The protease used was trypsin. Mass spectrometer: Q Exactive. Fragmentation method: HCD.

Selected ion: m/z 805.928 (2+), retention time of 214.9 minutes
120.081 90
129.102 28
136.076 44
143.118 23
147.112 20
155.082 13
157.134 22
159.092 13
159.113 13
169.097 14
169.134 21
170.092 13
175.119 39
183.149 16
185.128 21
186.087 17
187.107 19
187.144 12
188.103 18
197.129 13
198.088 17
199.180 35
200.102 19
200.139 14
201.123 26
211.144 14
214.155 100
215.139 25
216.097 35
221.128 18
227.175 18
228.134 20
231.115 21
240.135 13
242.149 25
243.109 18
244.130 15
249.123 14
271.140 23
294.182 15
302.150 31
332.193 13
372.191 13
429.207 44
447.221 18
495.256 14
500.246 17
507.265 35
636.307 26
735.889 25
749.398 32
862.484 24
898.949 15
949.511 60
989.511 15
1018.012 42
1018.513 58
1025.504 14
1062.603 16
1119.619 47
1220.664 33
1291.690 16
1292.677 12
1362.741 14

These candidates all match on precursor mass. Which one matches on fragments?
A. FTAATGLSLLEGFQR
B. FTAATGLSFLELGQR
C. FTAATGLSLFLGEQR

Candidate A. Tally of matched b and y ions: 12 for A, 9 for B and 10 for C.

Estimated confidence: very strong, 99%
Identified fragments: 175.119 is y(1) +R; 507.265 is y(4) +GFQ; 636.307 is y(5) +E; 749.398 is y(6) +L; 862.484 is y(7) +L; 949.511 is y(8) +S; 1062.603 is y(9) +L; 1119.619 is y(10) +G; 1220.664 is y(11) +T; 1291.690 is y(12) +A; 1362.741 is y(13) +A; 249.123 is b(2) +FT; 231.115 is b(2)-H2O; 302.150 is b(3)-H2O; 221.128 is a(2); 244.130 is internal-TAA; 447.221 is internal-LEGF; 120.081 is F immonium